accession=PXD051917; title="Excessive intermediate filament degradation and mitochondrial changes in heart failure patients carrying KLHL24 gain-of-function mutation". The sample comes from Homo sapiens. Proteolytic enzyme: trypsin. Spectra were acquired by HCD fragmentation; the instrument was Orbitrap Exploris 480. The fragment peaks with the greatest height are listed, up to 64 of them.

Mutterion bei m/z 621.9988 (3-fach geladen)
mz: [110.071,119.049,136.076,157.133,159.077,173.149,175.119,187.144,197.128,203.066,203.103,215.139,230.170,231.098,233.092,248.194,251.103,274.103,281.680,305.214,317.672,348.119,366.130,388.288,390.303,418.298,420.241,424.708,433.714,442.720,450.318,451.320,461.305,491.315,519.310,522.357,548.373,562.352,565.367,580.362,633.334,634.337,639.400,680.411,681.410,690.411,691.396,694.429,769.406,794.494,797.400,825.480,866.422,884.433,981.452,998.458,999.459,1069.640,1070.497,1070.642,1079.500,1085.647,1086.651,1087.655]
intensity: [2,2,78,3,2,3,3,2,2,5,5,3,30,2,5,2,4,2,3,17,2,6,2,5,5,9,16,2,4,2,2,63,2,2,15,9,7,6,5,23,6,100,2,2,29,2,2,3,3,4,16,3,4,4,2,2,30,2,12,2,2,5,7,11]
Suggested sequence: (tmtpro)-DVDYSDALTEK(tmtpro)
Confidence in the match: near certain
Molecular formula: C69[13C]14H132N14[15N]4O29
Precursor error: -0.7 ppm
Backbone bonds with an ion: 10 of 10
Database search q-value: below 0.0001
Source protein: SWI/SNF-related matrix-associated actin-dependent regulator of chromatin subfamily A member 2 (SMARCA2, P51531)
Location: 1313-1323
Ions assigned: 136.076 imm. Y, 187.144 int(LT-CO), 197.128 int(LT-H2O), 203.066 int(SD), 203.103 int(TE-CO), 215.139 int(LT), 231.098 int(TE), 233.092 int(YS-H2O), 251.103 int(YS), 274.103 int(SDA), 281.680 y2-H2O++, 305.214 intact tag, 348.119 int(DYS-H2O), 366.130 int(DYS), 420.241 b1, 451.320 y1, 491.315 a2, 519.310 b2, 562.352 y2-H2O, 580.362 y2, 634.337 b3, 681.410 y3, 769.406 a4, 794.494 y4, 797.400 b4, 866.422 b5-H2O, 884.433 b5, 981.452 b6-H2O, 999.459 b6, 1070.497 b7